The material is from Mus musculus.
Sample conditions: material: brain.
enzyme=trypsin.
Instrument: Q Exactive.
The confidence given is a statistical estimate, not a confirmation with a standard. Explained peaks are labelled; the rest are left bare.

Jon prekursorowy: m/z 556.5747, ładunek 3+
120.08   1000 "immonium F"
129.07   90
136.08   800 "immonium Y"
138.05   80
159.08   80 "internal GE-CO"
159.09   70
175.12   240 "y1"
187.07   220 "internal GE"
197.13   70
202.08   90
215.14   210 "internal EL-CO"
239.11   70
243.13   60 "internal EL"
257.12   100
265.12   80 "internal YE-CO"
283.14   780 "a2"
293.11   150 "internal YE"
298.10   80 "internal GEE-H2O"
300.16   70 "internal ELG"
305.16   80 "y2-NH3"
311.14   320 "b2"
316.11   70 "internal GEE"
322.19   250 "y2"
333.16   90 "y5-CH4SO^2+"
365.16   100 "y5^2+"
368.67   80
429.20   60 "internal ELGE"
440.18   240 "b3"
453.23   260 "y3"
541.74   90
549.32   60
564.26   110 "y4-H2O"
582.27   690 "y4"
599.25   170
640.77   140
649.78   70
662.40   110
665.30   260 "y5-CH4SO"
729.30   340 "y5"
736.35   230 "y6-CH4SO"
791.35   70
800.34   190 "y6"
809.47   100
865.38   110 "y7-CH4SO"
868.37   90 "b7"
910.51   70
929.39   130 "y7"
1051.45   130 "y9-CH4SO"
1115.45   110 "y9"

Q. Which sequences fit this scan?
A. FYELGEEAM[Oxidation]EMFR
Est. probability: 99%
Alternative assignments: none in contention

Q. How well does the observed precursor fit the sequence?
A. The m/z calculates to 556.5742, so the error is +0.9 ppm.